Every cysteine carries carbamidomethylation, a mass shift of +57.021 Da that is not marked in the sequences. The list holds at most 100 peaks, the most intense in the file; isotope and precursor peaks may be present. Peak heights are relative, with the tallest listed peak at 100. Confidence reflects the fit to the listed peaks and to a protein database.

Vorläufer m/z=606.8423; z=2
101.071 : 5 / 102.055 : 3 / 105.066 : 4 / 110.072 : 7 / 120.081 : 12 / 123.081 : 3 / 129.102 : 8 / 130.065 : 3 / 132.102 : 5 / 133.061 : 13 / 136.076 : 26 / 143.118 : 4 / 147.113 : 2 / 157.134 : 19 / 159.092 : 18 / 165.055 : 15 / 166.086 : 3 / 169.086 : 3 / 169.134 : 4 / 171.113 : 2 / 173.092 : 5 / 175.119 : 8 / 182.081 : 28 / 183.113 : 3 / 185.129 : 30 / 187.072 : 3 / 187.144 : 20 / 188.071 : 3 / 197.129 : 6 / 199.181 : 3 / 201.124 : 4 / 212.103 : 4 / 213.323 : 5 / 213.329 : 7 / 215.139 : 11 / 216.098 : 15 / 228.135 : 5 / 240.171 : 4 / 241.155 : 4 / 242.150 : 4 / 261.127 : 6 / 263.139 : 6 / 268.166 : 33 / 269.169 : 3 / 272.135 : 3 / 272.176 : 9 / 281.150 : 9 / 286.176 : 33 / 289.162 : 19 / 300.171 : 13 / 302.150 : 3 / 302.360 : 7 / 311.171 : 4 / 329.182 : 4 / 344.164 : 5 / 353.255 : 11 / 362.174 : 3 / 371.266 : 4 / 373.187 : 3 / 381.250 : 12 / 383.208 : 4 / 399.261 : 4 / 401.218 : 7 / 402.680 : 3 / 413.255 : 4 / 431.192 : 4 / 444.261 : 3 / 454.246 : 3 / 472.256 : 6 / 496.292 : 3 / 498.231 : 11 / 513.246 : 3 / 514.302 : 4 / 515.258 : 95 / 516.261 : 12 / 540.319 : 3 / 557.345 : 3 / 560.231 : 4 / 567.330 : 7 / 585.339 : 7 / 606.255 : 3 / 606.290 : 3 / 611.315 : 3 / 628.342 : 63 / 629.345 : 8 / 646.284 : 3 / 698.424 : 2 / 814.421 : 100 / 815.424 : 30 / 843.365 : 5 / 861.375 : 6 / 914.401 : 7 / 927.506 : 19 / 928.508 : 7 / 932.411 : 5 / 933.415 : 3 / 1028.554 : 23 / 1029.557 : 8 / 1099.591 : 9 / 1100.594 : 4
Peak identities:
mz,ion
175.119,y1 +R
289.162,y2 +N
515.258,y4 +PE
628.342,y5 +L
814.421,y6 +W
927.506,y7 +L
1028.554,y8 +T
1099.591,y9 +A
185.129,b2 +IA
286.176,b3 +T
399.261,b4 +L
585.339,b5 +W
698.424,b6 +L
272.135,y2-NH3
498.231,y4-NH3
611.315,y5-NH3
268.166,b3-H2O
381.250,b4-H2O
567.330,b5-H2O
157.134,a2
371.266,a4
557.345,a5
173.092,int AT
187.144,int TL-CO
197.129,int TL-H2O
215.139,int TL
272.176,int LW-CO
300.171,int LW
383.208,int TLW-H2O
401.218,int TLW
413.255,int LWL
472.256,int ATLW
514.302,int TLWL
102.055,E immonium
159.092,W immonium
269.169,b3-H2O iso1
516.261,y4 iso1
629.345,y5 iso1
815.424,y6 iso1
928.508,y7 iso1
1029.557,y8 iso1
1100.594,y9 iso1
Leading candidate: IATLWLPENR - very strong
Mods: none
Calculated mass: 1211.6663 Da
Precursor error: +3.1 ppm
Share of listed intensity explained: 68%
Precursor neutral mass: 1211.670 Da

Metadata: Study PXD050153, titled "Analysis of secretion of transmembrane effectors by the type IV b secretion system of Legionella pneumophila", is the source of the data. The sample material stems from Legionella pneumophila. Protease for the digest: trypsin. Mass spectrometer: Q Exactive. Fragmentation method: HCD.